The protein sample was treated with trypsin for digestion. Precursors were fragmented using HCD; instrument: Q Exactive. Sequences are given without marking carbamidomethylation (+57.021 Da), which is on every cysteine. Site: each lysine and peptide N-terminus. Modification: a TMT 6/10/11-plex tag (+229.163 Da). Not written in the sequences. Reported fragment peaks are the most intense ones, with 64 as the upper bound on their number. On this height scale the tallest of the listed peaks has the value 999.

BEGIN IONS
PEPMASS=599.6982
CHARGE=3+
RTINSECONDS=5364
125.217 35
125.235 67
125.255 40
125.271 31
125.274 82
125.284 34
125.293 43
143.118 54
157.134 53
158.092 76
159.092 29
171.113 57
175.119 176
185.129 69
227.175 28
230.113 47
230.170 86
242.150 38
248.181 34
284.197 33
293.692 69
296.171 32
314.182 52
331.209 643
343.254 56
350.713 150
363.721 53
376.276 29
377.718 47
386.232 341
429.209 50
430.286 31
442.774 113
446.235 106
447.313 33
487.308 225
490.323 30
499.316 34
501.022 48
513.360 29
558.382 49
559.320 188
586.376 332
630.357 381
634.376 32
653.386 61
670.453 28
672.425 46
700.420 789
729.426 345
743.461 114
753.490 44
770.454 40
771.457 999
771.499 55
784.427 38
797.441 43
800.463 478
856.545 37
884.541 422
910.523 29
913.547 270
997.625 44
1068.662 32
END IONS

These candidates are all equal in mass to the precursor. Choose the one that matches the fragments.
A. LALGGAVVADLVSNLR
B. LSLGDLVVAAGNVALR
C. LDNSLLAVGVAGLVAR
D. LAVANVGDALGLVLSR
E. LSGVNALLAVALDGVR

Choice E (LSGVNALLAVALDGVR).

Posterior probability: 99%
Identified fragments:
m/z 143.12: internal AV-CO
m/z 157.13: internal AL-CO
m/z 158.09: y1-NH3
m/z 171.11: internal AV
m/z 175.12: y1
m/z 185.13: internal AL
m/z 227.18: internal LL
m/z 230.17: tag ion
m/z 242.15: internal AVA
m/z 284.20: internal LAV
m/z 314.18: y3-NH3
m/z 331.21: y3
m/z 343.25: b1
m/z 429.21: y4-NH3
m/z 430.29: b2
m/z 446.24: y4
m/z 487.31: b3
m/z 558.38: a4
m/z 559.32: y5
m/z 586.38: b4
m/z 630.36: y6
m/z 672.43: a5
m/z 700.42: b5
m/z 729.43: y7
m/z 743.46: a6
m/z 771.46: b6
m/z 800.46: y8
m/z 856.55: a7
m/z 884.54: b7
m/z 913.55: y9
m/z 997.63: b8
m/z 1068.66: b9